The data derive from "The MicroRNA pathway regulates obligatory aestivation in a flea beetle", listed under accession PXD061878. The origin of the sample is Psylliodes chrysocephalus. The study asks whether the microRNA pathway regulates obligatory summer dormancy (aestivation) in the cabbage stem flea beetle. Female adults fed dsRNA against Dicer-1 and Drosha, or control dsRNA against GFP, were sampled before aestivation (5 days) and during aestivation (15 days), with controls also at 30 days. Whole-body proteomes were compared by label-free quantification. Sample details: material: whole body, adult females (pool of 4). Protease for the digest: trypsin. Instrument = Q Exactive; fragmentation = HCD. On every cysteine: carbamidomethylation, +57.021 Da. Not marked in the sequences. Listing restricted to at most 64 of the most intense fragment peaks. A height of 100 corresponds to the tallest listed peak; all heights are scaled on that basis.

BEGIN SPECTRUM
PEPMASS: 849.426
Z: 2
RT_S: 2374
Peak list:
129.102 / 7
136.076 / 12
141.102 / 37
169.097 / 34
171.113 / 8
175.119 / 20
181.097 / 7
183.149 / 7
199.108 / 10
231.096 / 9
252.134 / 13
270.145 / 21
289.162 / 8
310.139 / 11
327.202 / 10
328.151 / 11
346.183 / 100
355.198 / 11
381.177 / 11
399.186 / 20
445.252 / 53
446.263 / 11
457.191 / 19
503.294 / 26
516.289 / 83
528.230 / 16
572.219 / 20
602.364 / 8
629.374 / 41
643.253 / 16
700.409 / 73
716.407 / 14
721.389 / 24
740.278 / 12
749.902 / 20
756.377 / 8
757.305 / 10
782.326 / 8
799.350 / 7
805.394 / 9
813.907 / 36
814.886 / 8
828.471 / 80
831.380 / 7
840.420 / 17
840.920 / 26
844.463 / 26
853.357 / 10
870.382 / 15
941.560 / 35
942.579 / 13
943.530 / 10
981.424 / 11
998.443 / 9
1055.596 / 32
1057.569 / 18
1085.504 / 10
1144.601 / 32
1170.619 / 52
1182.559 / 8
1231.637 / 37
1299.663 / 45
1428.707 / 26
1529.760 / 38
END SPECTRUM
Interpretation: APTEEDNLQALAVGNR
Confidence in the match: 99%
PTMs: none
Bonds covered: 15 of 15
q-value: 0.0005
From protein: Serpin domain-containing protein (PSYICH_LOCUS9329, A0A9P0GCA1)
Position in protein: 17-32
Species: Psylliodes chrysocephalus
Cleavage: one end was not made by the enzyme
Stretches of unproven order: none
Matched peaks: 175.12 y1, 289.16 y2, 346.18 y3, 445.25 y4, 516.29 y5, 629.37 y6, 700.41 y7, 828.47 y8, 941.56 y9, 1055.60 y10, 1170.62 y11, 1299.66 y12, 1428.71 y13, 1529.76 y14, 813.91 y15(2+), 169.10 b2, 270.15 b3, 399.19 b4, 528.23 b5, 643.25 b6, 757.31 b7, 870.38 b8, 998.44 b9, 1182.56 b11, 756.38 y14-H2O(2+), 805.39 y15-NH3(2+), 252.13 b3-H2O, 381.18 b4-H2O, 740.28 b7-NH3, 853.36 b8-NH3, 981.42 b9-NH3, 141.10 a2, 840.42 precursor-H2O(2+), 840.92 precursor-NH3(2+), 171.11 int AV, 181.10 int PT-H2O, 199.11 int PT, 231.10 int TE, 310.14 int PTE-H2O, 328.15 int PTE, 457.19 int PTEE, 572.22 int PTEED